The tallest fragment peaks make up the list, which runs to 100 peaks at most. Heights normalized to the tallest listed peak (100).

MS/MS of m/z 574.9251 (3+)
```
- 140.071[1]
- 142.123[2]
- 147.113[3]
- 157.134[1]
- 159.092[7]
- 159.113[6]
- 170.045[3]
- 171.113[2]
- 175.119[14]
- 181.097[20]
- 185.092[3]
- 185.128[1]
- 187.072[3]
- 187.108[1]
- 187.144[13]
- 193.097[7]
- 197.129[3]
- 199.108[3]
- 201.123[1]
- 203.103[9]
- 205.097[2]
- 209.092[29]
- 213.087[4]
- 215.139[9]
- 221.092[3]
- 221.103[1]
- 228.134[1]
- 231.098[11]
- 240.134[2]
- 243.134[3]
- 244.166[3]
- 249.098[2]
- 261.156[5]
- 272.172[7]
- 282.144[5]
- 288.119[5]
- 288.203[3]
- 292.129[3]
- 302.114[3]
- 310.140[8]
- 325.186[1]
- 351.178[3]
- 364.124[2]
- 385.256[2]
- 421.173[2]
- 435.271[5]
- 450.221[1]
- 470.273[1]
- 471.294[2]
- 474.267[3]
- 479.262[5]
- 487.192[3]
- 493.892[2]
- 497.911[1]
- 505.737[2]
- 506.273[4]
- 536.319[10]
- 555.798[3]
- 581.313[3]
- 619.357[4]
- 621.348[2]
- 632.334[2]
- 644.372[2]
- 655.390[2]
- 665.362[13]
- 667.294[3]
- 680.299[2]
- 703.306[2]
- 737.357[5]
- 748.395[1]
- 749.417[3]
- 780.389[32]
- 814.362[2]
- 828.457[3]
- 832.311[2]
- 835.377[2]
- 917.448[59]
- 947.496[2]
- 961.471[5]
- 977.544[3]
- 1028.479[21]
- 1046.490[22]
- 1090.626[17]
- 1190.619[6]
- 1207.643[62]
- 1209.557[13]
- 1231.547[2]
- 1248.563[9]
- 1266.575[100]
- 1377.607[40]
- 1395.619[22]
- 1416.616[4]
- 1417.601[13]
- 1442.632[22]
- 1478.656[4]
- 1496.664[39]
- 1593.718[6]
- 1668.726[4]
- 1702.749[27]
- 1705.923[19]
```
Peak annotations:
175.119: y1
187.072: internal EG
193.097: internal GY-CO
199.108: a2
203.103: internal TE-CO
209.092: b2-H2O
213.087: internal TE-H2O
221.092: internal GY
231.098: internal TE
288.119: internal TEG
288.203: y2
310.140: b3-H2O
435.271: y3
450.221: y7-H2O++
487.192: internal GYEH
536.319: y4
665.362: y5
780.389: y6
917.448: y7
1028.479: y8-H2O
1046.490: y8
1209.557: y9
1248.563: y10-H2O
1266.575: y10
1377.607: y11-H2O
1395.619: y11
1478.656: y12-H2O
1496.664: y12
1593.718: y13
Assignment: EPTEGYEHDETFLR
P(correct): 0.99
Chemical formula: C75H107N19O28
Monoisotopic mass: 1721.7533 Da
Error: +0.1 ppm
Intensity explained: 57%
Cleavages seen: 13 of 13
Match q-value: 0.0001
Taxon: Mus musculus

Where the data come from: The sample is from Mus musculus. Conditions of this sample: material: RNA pull-down eluate from differentiated neuronal cell lysate; extract: desthiobiotinylated RNA affinity purification. The proteins were cleaved with trypsin. Instrument for these spectra: Q Exactive HF. These are deconvoluted peaks, so an ion of higher charge, the precursor included, can appear at its 1+ m/z.